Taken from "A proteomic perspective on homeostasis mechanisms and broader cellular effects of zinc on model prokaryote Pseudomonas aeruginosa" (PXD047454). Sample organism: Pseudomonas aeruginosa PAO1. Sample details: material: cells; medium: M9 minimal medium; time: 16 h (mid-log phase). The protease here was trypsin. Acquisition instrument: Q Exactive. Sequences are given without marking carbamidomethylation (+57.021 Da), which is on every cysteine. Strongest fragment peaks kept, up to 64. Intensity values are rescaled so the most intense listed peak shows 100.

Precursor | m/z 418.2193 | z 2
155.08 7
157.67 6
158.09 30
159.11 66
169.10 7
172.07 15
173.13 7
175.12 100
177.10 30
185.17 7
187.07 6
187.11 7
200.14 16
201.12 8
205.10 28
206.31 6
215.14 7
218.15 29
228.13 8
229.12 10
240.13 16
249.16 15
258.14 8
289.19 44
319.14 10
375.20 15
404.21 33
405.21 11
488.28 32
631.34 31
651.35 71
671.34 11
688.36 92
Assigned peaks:
  218.15 y2
  289.19 y3
  404.21 y4
  631.34 y6
  688.36 y7
  205.10 b2
  319.14 b3
  200.14 y2-H2O
  201.12 y2-NH3
  671.34 y7-NH3
  177.10 a2
Rank 1: FGNLDAAK 99%
Modifications: none
Formula: C37H58N10O12
Theoretical neutral mass: 834.4236 Da
Precursor mass error: +0.6 ppm
Explained intensity: 42%
Protein's organism: Pseudomonas aeruginosa